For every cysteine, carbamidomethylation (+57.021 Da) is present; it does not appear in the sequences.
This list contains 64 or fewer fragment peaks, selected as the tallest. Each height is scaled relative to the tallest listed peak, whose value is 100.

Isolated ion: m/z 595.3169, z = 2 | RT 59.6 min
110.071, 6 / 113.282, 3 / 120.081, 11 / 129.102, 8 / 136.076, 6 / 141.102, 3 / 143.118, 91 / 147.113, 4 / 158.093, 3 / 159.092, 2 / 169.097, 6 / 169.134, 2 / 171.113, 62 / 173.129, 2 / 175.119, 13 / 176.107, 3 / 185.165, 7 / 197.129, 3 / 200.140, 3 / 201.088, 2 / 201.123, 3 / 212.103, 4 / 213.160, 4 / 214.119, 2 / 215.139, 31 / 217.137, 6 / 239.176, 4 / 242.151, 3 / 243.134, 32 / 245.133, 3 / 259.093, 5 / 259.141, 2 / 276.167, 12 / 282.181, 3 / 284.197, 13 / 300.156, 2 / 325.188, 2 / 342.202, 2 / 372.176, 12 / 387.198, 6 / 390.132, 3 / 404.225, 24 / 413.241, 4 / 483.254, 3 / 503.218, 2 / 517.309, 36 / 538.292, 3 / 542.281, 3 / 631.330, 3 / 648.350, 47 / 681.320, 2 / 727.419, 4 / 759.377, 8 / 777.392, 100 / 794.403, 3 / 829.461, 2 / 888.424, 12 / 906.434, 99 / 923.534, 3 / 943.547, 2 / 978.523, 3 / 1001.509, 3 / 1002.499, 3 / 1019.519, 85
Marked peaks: 175.119 is y1 | 276.167 is y2 | 404.225 is y3 | 517.309 is y4 | 648.350 is y5 | 777.392 is y6 | 906.434 is y7 | 1019.519 is y8 | 171.113 is b2 | 284.197 is b3 | 413.241 is b4 | 542.281 is b5 | 158.093 is y1-NH3 | 259.141 is y2-NH3 | 387.198 is y3-NH3 | 759.377 is y6-H2O | 888.424 is y7-H2O | 1001.509 is y8-H2O | 1002.499 is y8-NH3 | 143.118 is a2 | 185.165 is int VL-CO | 213.160 is int VL | 215.139 is int LE-CO | 217.137 is int ML-CO | 242.151 is int LQ | 243.134 is int LE | 245.133 is int ML | 259.093 is int EE | 342.202 is int VLE | 372.176 is int LEE | 390.132 is int EEM | 503.218 is int LEEM
Suggested sequence: AVLEEMLQTR 99%
Modifications: none | Molecular formula: C50H88N14O17S | Monoisotopic mass: 1188.6173 Da | Error: +1.7 ppm | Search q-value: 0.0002 | Protein's organism: Dehalobacter restrictus

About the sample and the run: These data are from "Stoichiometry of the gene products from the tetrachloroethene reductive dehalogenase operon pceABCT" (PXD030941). Origin (species): Dehalobacter restrictus. The proteins were cleaved with trypsin. Fragmentation was carried out by HCD, with Orbitrap Exploris 480 as the instrument.